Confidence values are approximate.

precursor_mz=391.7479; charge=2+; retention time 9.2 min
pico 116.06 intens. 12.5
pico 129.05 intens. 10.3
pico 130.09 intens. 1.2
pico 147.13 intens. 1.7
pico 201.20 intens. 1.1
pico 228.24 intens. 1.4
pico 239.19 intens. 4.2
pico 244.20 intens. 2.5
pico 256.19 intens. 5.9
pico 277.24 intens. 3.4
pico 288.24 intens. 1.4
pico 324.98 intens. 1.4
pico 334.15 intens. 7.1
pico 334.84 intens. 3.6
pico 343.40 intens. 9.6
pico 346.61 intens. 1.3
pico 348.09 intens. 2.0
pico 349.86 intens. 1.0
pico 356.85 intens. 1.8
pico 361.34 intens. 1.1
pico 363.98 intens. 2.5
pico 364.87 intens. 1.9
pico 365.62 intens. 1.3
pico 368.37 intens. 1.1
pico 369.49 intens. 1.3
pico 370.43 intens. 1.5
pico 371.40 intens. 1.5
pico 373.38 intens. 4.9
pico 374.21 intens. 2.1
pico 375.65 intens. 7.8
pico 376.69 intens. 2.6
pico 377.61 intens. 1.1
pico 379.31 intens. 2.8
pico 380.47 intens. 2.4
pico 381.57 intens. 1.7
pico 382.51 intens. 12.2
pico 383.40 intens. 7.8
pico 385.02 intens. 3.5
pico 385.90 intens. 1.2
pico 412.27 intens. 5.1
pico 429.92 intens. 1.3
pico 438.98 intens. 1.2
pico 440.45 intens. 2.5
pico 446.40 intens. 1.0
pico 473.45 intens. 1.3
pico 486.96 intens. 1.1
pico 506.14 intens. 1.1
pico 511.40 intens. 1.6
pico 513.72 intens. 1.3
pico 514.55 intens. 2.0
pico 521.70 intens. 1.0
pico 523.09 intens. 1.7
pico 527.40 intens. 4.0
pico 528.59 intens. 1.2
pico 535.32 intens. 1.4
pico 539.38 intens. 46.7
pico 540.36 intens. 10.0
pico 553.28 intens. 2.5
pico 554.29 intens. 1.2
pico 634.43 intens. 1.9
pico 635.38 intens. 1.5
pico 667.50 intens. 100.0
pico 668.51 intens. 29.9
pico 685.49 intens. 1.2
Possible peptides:
1. VRPSVKP (very strong)
Precursor mass error: +0.3 ppm
Intensity explained: 69%
Backbone bonds with an ion: 4 of 6
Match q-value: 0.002
Organism: Bacillus subtilis
Observed mass: 781.481 Da
Explained peaks:
pico 116.06 intens. 12.5 "y1"
pico 129.05 intens. 10.3 "unknown"
pico 130.09 intens. 1.2 "unknown"
pico 147.13 intens. 1.7 "unknown"
pico 201.20 intens. 1.1 "unknown"
pico 228.24 intens. 1.4 "unknown"
pico 239.19 intens. 4.2 "b2-NH3"
pico 244.20 intens. 2.5 "y2"
pico 256.19 intens. 5.9 "b2"
pico 277.24 intens. 3.4 "unknown"
pico 288.24 intens. 1.4 "unknown"
pico 324.98 intens. 1.4 "unknown"
pico 334.15 intens. 7.1 "unknown"
pico 334.84 intens. 3.6 "unknown"
pico 343.40 intens. 9.6 "y3"
pico 346.61 intens. 1.3 "unknown"
pico 348.09 intens. 2.0 "unknown"
pico 349.86 intens. 1.0 "unknown"
pico 356.85 intens. 1.8 "unknown"
pico 361.34 intens. 1.1 "unknown"
pico 363.98 intens. 2.5 "unknown"
pico 364.87 intens. 1.9 "unknown"
pico 365.62 intens. 1.3 "unknown"
pico 368.37 intens. 1.1 "unknown"
pico 369.49 intens. 1.3 "unknown"
pico 370.43 intens. 1.5 "unknown"
pico 371.40 intens. 1.5 "unknown"
pico 373.38 intens. 4.9 "unknown"
pico 374.21 intens. 2.1 "unknown"
pico 375.65 intens. 7.8 "unknown"
pico 376.69 intens. 2.6 "unknown"
pico 377.61 intens. 1.1 "unknown"
pico 379.31 intens. 2.8 "unknown"
pico 380.47 intens. 2.4 "unknown"
pico 381.57 intens. 1.7 "unknown"
pico 382.51 intens. 12.2 "precursor-H2O++"
pico 383.40 intens. 7.8 "unknown"
pico 385.02 intens. 3.5 "unknown"
pico 385.90 intens. 1.2 "unknown"
pico 412.27 intens. 5.1 "y4-H2O"
pico 429.92 intens. 1.3 "unknown"
pico 438.98 intens. 1.2 "unknown"
pico 440.45 intens. 2.5 "b4"
pico 446.40 intens. 1.0 "unknown"
pico 473.45 intens. 1.3 "unknown"
pico 486.96 intens. 1.1 "unknown"
pico 506.14 intens. 1.1 "unknown"
pico 511.40 intens. 1.6 "unknown"
pico 513.72 intens. 1.3 "unknown"
pico 514.55 intens. 2.0 "unknown"
pico 521.70 intens. 1.0 "unknown"
pico 523.09 intens. 1.7 "unknown"
pico 527.40 intens. 4.0 "y5"
pico 528.59 intens. 1.2 "y5 isotope"
pico 535.32 intens. 1.4 "unknown"
pico 539.38 intens. 46.7 "b5"
pico 540.36 intens. 10.0 "b5 isotope"
pico 553.28 intens. 2.5 "unknown"
pico 554.29 intens. 1.2 "unknown"
pico 634.43 intens. 1.9 "unknown"
pico 635.38 intens. 1.5 "unknown"
pico 667.50 intens. 100.0 "b6"
pico 668.51 intens. 29.9 "b6 isotope"
pico 685.49 intens. 1.2 "unknown"

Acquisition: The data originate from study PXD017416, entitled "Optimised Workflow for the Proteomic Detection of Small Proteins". The sample was prepared from Bacillus subtilis subsp. subtilis str. 168. The sample: strain: 168 trp+; material: cells (intracellular proteins); extract: Lys-C digest; method: LTQ Orbitrap Elite, CID. Fragmentation method: CID. Fragment m/z values are accurate only to about 0.5.